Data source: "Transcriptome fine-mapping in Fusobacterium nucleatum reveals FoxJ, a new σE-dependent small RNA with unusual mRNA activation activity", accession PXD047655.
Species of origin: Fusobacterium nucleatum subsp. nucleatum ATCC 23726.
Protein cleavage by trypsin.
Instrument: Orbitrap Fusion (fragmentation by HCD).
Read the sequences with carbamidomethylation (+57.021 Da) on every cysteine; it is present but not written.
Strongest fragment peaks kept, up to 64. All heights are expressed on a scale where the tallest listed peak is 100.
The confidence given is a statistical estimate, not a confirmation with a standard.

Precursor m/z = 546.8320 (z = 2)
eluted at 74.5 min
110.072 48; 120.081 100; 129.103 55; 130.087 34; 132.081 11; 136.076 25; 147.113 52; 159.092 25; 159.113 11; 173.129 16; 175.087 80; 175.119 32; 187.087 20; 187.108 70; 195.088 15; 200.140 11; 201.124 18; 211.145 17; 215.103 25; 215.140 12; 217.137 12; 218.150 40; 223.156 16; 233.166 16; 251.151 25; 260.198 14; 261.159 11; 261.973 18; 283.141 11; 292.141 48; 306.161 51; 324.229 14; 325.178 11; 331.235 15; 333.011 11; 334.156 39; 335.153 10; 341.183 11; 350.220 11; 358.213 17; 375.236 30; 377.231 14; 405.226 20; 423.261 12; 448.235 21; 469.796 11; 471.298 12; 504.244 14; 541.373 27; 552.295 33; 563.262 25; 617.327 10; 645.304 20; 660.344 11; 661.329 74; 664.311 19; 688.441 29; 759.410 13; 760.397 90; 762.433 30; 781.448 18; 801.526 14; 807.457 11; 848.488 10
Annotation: y(1) 147.11 | y(2) 218.15 | y(3) 331.24 | y(5) 541.37 | y(6) 688.44 | y(7) 801.53 | y(8)++ 469.80 | b(3) 292.14 | b(4) 405.23 | b(5) 552.30 | b(6)++ 325.18 | b(7) 762.43 | y(1)-H2O 129.10 | y(1)-NH3 130.09 | y(2)-H2O 200.14 | y(2)-NH3 201.12 | a(4) 377.23 | int PLI 324.23 | int IFP 358.21 | int IFPL 471.30 | imm. H 110.07 | imm. F 120.08
Proposed peptide: PGHIFPLIAK
Probability correct: 0.99
Could also be: none
Calculated monoisotopic mass: 1091.6492 Da
Precursor mass error: +0.3 ppm
Source protein: Riboflavin biosynthesis protein RibBA (ribA, D5RAX5)
Position in protein: 123-132
Protein's organism: Fusobacterium nucleatum